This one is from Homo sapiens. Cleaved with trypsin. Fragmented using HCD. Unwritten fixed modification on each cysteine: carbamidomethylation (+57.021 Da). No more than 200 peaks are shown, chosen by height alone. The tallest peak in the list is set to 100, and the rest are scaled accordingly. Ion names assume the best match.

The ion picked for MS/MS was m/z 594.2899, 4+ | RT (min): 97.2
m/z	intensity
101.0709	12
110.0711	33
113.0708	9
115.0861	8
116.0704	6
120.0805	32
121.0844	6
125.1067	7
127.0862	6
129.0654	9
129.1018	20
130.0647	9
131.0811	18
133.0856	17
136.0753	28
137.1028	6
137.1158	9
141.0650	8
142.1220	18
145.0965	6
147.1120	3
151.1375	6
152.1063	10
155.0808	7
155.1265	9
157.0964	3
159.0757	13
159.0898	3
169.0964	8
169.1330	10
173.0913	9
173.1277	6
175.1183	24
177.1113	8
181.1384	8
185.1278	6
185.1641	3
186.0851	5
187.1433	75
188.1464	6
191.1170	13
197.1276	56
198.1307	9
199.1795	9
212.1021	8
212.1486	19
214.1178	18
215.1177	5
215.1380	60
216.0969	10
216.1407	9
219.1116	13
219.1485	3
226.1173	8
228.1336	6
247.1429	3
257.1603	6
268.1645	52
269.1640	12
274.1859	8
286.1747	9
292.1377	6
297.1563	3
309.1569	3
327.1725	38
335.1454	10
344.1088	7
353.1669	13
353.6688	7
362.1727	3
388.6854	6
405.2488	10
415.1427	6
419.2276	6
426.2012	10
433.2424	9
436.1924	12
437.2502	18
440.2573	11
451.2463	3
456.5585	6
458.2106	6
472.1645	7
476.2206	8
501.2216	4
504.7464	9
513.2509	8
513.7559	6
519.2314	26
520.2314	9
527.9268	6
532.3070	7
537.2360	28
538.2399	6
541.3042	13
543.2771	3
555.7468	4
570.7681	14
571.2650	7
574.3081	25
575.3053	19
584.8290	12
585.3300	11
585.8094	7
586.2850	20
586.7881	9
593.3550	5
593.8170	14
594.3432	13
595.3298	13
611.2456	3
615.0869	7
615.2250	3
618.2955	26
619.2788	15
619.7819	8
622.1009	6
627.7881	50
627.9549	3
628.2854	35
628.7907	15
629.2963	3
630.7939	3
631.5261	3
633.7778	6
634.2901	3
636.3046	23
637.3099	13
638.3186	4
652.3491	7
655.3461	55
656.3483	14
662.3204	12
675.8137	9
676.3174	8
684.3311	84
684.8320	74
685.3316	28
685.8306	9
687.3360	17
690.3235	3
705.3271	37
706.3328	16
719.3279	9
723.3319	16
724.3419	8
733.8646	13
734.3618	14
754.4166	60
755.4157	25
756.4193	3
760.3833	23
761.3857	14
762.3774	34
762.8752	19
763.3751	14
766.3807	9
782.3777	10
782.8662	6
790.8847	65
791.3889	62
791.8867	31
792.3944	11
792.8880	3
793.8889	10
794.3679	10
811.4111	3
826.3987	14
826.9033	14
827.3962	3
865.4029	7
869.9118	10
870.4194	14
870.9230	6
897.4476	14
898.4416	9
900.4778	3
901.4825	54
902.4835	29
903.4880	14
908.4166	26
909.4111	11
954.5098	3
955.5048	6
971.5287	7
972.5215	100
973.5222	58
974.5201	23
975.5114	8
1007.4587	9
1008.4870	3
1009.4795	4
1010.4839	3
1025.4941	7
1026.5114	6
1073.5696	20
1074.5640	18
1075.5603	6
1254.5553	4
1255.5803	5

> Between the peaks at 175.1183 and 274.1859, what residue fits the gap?
Gap: 99.0676 | Match: valine (V) | Residue mass: 99.0684

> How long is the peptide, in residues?
Peptide length = 21 residues.

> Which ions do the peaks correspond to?
175.1183 → y1
274.1859 → y2
437.2502 → y3
574.3081 → y4
760.3833 → y5
897.4476 → y6
1025.4941 → y7
513.2509 → y7++
570.7681 → y8++
1254.5553 → y9
627.7881 → y9++
684.3311 → y10++
456.5585 → y10+++
733.8646 → y11++
762.3774 → y12++
790.8847 → y13++
826.3987 → y14++
869.9118 → y15++
141.0650 → b1
335.1454 → b3
436.1924 → b4
537.2360 → b5
636.3046 → b6
723.3319 → b7
362.1727 → b7++
794.3679 → b8
426.2012 → b9++
908.4166 → b10
257.1603 → y2-NH3
1008.4870 → y7-NH3
504.7464 → y7-NH3++
619.2788 → y9-NH3++
675.8137 → y10-NH3++
782.3777 → y13-NH3++
519.2314 → b5-H2O
618.2955 → b6-H2O
705.3271 → b7-H2O
353.1669 → b7-H2O++
388.6854 → b8-H2O++
113.0708 → a1
766.3807 → a8
186.0851 → internal AGG
214.1178 → internal GGV
216.0969 → internal SAG
101.0709 → Imm-Q
110.0711 → Imm-H
136.0753 → Imm-Y
159.0898 → Imm-W
353.6688 → b7-H2O++ iso1
513.7559 → y7++ iso1
520.2314 → b5-H2O iso1
538.2399 → b5 iso1
571.2650 → y8++ iso1
619.7819 → y9-NH3++ iso1
628.2854 → y9++ iso1
628.7907 → y9++ iso2
629.2963 → y9++ iso3
637.3099 → b6 iso1
638.3186 → b6 iso2
676.3174 → y10-NH3++ iso1
684.8320 → y10++ iso1
685.3316 → y10++ iso2
685.8306 → y10++ iso3
706.3328 → b7-H2O iso1
724.3419 → b7 iso1
734.3618 → y11++ iso1
761.3857 → y5 iso1
762.8752 → y12++ iso1
763.3751 → y12++ iso2
791.3889 → y13++ iso1
791.8867 → y13++ iso2
792.3944 → y13++ iso3
826.9033 → y14++ iso1
870.4194 → y15++ iso1
870.9230 → y15++ iso2

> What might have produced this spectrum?
#1 [Carbamyl]-PGHTTVSAGGVLNDQHWHYVR, 99%

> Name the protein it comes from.
Contactin-associated protein 1 (CNTNAP1, P78357), residues 247 to 267.